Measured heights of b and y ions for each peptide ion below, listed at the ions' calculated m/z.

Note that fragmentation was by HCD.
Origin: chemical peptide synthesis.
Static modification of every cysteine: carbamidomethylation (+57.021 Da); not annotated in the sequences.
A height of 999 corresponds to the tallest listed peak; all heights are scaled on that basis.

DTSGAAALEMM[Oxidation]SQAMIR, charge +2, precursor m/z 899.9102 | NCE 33
175.119 999 y1
217.082 193 b2
288.203 382 y2
419.243 112 y3
432.173 213 b5
490.281 178 y4
503.210 186 b6
574.247 220 b7
705.371 127 y6
842.397 100 y16^2+
852.407 228 y7
983.447 330 y8
1112.490 502 y9
1225.574 488 y10
1296.611 313 y11
1367.648 168 y12

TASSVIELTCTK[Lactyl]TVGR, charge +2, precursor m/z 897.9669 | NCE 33
173.092 447 b2
175.119 999 y1
232.140 285 y2
733.420 235 y6
902.483 486 b9

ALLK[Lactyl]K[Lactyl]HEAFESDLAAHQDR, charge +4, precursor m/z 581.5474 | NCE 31
175.119 400 y1
185.128 999 b2
278.135 396 y4^2+
290.146 137 y2
298.213 69 b3
313.654 265 y5^2+
345.866 2 b8^3+
349.172 347 y6^2+
405.714 344 y7^2+
418.204 433 y3
418.255 49 b6^2+
463.228 92 y8^2+
482.777 54 b7^2+
498.329 35 b4
506.744 248 y9^2+
518.295 32 b8^2+
542.582 78 y14^3+
555.263 712 y4
571.265 84 y10^2+
609.287 465 y15^3+
626.300 705 y5
644.799 188 y11^2+
675.992 443 y16^3+
680.318 120 y12^2+
697.338 820 y6
713.687 572 y17^3+
744.839 122 y13^2+
751.382 82 y18^3+
757.380 21 b12^2+
810.422 174 y7
813.369 248 y14^2+
835.504 3 b6
913.427 114 y15^2+
925.449 149 y8
964.546 43 b7
1012.481 180 y9
1013.485 139 y16^2+
1035.583 40 b8
1141.523 110 y10
1288.592 39 y11
1359.629 33 y12
1488.671 39 y13
1513.753 34 b12
1697.875 23 b14

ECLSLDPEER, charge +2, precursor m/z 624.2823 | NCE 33
175.119 152 y1
290.081 185 b2
304.162 154 y2
403.165 23 b3
530.257 999 y4
645.284 153 y5
758.368 103 y6
845.400 420 y7
958.484 228 y8

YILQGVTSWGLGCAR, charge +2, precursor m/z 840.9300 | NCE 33
175.119 87 y1
246.156 35 y2
277.155 467 b2
390.239 73 b3
406.187 25 y3
463.208 155 y4
518.297 23 b4
575.319 27 b5
576.292 42 y5
633.314 340 y6
646.314 17 y12^2+
674.387 11 b6
819.393 242 y7
906.425 371 y8
1007.473 887 y9
1106.541 194 y10
1163.563 999 y11
1291.621 371 y12
1404.705 303 y13
1517.789 12 y14

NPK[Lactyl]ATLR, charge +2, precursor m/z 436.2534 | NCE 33
175.119 270 y1
212.103 20 b2
288.203 101 y2
330.706 34 y5^2+
379.232 653 y6^2+
389.251 253 y3
412.219 42 b3
460.288 999 y4
483.256 7 b4
584.304 37 b5
660.404 412 y5
757.457 135 y6

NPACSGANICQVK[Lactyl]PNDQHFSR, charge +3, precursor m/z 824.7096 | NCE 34
175.119 224 y1
212.103 193 b2
262.151 65 y2
283.140 76 b3
409.219 71 y3
500.733 88 y8^2+
546.278 74 y4
674.337 221 y5
789.364 54 y6
903.407 90 y7
1000.460 999 y8
1173.478 34 b11
1200.576 291 y9
1272.546 41 b12
1299.644 159 y10
1427.703 52 y11

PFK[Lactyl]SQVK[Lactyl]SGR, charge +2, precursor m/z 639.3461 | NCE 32
175.119 677 y1
232.140 129 y2
245.128 215 b2
319.172 272 y3
380.205 160 b6^2+
445.245 434 b3
480.263 59 b7^2+
517.285 25 y8^2+
519.289 298 y4
532.277 37 b4
552.290 67 b9^2+
660.335 8 b5
746.416 175 y6
759.404 121 b6
833.448 999 y7
959.520 56 b7
1033.564 331 y8
1046.552 32 b8
1103.573 62 b9
1180.632 157 y9

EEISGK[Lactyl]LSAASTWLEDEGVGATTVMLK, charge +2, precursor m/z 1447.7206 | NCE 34
259.092 403 b2
372.177 280 b3
391.237 452 y3
591.353 241 y5
692.401 322 y6
763.438 324 y7
820.460 999 y8
976.550 502 y10
1037.994 251 b19^2+
1220.619 300 y12
1349.662 295 y13

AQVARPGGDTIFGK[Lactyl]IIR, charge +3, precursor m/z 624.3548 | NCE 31
175.119 273 y1
200.103 797 b2
263.658 4 b5^2+
288.203 105 y2
299.171 99 b3
301.205 24 y4^2+
312.185 3 b6^2+
329.716 18 y5^2+
370.208 12 b4
401.287 121 y3
403.250 176 y6^2+
426.720 8 b9^2+
459.792 17 y7^2+
477.244 96 b10^2+
510.316 3 y8^2+
526.310 56 b5
533.786 20 b11^2+
601.403 81 y4
607.320 23 b12^2+
624.851 44 y11^2+
635.831 4 b13^2+
658.425 619 y5
673.377 48 y12^2+
735.889 4 b14^2+
737.405 38 b8
751.428 29 y13^2+
786.946 450 y14^2+
805.493 835 y6
836.481 999 y15^2+
848.973 3 b16^2+
852.432 143 b9
900.510 14 y16^2+
918.577 55 y7
953.480 386 b10
1019.625 46 y8
1066.564 131 b11
1134.652 3 y9
1191.673 2 y10
1248.695 2 y11
1270.654 12 b13
1345.747 42 y12
1470.770 1 b14